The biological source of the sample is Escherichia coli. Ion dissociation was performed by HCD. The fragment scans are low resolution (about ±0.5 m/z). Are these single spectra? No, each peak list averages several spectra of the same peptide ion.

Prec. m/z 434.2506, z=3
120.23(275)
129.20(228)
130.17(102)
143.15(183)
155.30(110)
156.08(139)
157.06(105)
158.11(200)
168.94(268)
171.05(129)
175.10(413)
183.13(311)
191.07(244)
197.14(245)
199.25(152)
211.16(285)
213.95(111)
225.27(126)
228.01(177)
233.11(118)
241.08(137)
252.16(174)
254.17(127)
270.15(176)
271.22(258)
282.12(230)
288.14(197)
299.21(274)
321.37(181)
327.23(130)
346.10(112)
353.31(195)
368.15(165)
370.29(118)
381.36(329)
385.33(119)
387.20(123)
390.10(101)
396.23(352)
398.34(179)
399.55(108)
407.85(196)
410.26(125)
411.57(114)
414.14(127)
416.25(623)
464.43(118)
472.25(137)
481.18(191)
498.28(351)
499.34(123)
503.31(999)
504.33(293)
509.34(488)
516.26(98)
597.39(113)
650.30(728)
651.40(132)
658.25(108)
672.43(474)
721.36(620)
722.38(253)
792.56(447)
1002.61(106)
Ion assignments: 175.10 y1, 288.14 y2, 416.25 y3, 503.31 y4, 252.16 y4^2+, 650.30 y5, 721.36 y6, 792.56 y7, 1002.61 y9, 299.21 b4, 396.23 b5, 509.34 b6, 158.11 y1-NH3, 270.15 y2-H2O, 498.28 b11-H2O^2+, 271.22 y2-NH3 or a4, 504.33 y4 M+1, 722.38 y6 M+1
Possible identities:
- VGAAPLAAFSQIR (almost certain)
Formula: C59H97N17O16 | Protein match: DNA ligase (ligA, P15042) | Protein's organism: Escherichia coli | Stretches of unproven order: V1-A4